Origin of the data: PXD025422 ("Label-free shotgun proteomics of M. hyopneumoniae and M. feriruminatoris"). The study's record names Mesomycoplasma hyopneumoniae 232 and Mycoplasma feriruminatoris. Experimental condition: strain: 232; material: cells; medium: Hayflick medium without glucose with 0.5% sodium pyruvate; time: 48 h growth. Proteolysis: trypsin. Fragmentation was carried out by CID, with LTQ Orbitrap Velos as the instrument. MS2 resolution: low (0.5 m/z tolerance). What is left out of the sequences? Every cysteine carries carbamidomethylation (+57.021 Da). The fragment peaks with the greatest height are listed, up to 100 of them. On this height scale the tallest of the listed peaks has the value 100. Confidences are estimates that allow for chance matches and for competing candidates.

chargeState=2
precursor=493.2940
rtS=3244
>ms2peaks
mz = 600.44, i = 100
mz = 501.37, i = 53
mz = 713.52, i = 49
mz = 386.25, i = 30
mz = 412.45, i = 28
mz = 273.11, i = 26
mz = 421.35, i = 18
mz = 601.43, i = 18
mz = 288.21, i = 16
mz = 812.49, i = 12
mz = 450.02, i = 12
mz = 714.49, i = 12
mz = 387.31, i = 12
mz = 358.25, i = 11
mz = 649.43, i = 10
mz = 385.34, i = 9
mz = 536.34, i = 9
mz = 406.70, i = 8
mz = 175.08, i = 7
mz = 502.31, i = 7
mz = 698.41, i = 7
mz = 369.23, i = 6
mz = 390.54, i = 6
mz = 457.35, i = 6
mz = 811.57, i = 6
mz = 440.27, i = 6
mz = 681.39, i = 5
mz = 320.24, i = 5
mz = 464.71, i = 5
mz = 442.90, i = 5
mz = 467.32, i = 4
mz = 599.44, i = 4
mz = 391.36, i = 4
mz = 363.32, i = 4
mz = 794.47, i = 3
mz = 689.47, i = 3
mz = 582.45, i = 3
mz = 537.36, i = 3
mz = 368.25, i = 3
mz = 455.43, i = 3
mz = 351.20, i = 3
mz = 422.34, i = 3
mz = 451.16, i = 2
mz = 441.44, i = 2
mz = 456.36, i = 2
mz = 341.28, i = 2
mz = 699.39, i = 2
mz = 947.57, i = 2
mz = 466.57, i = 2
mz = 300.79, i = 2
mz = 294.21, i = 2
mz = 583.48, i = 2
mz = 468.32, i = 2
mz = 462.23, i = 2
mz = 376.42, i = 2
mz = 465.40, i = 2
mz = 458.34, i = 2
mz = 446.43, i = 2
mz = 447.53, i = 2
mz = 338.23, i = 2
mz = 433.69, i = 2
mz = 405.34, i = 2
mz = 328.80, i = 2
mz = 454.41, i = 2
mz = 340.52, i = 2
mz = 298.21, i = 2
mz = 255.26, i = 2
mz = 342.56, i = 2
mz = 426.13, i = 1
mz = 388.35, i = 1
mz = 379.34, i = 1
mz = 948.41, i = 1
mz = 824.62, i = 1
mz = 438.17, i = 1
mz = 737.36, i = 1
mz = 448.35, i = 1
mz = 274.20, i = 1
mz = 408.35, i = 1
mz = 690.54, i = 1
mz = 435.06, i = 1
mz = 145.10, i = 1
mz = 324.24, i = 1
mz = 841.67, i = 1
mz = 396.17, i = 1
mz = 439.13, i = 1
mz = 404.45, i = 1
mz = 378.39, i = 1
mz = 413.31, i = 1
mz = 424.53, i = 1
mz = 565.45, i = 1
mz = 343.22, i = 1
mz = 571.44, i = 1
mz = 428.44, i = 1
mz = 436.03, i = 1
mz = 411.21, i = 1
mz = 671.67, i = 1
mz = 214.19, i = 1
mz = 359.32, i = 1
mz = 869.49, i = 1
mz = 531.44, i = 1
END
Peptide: SGQIVNVLR, probability 99%
Formula: C42H76N14O13 | Calculated monoisotopic mass: 984.5716 Da | Mass error: +1.8 ppm | Explained intensity: 65% | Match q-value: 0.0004 | From protein: Chaperone protein DnaJ (dnaJ, Q601X8) | Location: 312-320 | Species: Mesomycoplasma hyopneumoniae | Precursor neutral mass: 984.573 Da | Order taken from the database: none
Ions assigned:
  175.08 y1
  273.11 b3
  288.21 y2
  300.79 y5++
  358.25 a4
  368.25 b4-H2O
  386.25 b4
  387.31 y3
  388.35 y3 isotope
  421.35 y7++
  450.02 y8++
  457.35 a5
  467.32 b5-H2O
  501.37 y4
  502.31 y4 isotope
  599.44 b6
  600.44 y5
  601.43 y5 isotope
  681.39 b7-NH3
  698.41 b7
  699.39 b7 isotope
  713.52 y6
  714.49 y6 isotope
  794.47 b8-NH3
  811.57 b8